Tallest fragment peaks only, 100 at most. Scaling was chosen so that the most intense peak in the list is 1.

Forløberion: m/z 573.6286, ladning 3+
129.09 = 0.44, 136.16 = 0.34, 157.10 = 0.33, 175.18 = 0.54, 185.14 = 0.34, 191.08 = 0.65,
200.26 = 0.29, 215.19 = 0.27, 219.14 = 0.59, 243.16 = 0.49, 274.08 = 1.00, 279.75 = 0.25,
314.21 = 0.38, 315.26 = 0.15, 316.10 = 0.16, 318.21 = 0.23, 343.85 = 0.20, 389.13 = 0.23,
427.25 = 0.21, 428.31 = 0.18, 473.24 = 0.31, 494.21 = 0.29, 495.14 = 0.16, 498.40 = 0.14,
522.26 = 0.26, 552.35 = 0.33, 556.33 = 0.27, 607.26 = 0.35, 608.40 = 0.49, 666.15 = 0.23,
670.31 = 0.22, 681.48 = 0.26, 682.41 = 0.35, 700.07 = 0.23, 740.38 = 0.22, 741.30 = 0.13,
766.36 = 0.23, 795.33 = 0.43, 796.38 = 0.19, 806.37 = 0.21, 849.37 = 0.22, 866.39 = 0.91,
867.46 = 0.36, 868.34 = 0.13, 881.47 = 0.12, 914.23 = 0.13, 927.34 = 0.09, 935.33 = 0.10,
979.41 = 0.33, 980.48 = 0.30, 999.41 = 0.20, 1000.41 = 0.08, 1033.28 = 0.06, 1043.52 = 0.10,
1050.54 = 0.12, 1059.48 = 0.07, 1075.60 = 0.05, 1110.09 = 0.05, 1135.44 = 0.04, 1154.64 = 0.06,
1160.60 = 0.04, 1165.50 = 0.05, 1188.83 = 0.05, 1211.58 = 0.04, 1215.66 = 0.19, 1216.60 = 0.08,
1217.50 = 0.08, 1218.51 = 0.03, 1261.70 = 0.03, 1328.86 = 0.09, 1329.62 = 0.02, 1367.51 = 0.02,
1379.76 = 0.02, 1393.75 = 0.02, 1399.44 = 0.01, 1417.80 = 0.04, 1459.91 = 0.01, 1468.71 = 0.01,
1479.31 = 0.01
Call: IEAINQAIANEYDVR
Confidence in the match: 99%
Chemical formula: C74H119N21O26
Theoretical neutral mass: 1717.8635 Da
Order taken from the database: I1-E2, N5-Q6
Assigned peaks: 136.16 (immonium Y), 157.10 (y1-H2O), 175.18 (y1), 215.19 (a2), 243.16 (b2), 274.08 (y2), 314.21 (b3), 389.13 (y3), 427.25 (b4), 552.35 (y4), 666.15 (b12 2+), 681.48 (y5), 740.38 (b7), 741.30 (b7 isotope), 795.33 (y6), 796.38 (y6 isotope), 849.37 (y7-NH3), 866.39 (y7), 867.46 (y7 isotope), 979.41 (y8), 1050.54 (y9), 1160.60 (y10-H2O)

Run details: Sampled organism(s): Xenopus laevis. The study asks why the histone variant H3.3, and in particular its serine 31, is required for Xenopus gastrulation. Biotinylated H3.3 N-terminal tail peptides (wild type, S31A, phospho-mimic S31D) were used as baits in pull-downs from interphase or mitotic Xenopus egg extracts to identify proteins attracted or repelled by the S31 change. Experimental condition: material: egg extract; extract: biotinylated H3.3 N-terminal tail peptide pull-down, streptavidin beads. Cleavage enzyme: trypsin. The mass spectrometer used was Orbitrap Fusion, with HCD as the fragmentation method. Fragment masses are of low resolution, good to about 0.5 m/z.